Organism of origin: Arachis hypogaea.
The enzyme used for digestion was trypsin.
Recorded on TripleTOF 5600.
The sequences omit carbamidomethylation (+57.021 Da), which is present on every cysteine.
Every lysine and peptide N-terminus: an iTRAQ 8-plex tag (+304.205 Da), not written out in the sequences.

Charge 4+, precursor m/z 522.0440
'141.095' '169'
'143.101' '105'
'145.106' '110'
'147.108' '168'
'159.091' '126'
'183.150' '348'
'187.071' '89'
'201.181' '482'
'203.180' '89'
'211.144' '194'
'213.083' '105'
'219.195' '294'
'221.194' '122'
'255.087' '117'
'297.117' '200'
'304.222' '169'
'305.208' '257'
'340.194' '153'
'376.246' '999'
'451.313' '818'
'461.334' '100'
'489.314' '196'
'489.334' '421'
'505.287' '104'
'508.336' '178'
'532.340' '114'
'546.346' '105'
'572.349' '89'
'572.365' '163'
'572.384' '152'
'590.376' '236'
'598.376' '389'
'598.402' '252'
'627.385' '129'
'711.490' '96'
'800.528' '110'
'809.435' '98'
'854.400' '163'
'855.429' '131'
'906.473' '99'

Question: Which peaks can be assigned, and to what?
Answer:
305.208  intact tag
376.246  b1
451.313  y1
461.334  a2
489.334  b2
572.365  b3-H2O
590.376  b3
598.376  y2
800.528  b5

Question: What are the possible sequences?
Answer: {"ALTPLEQGEMLFK": "very strong"}

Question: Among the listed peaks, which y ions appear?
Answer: y1 and y2.

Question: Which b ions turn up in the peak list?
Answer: b1, b2, b3 and b5.

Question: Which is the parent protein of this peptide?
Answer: Divinyl chlorophyllide a 8-vinyl-reductase, chloroplastic (Ahy_A10g047590, A0A445B319), residues 307 to 319 (shared; other genes: 1).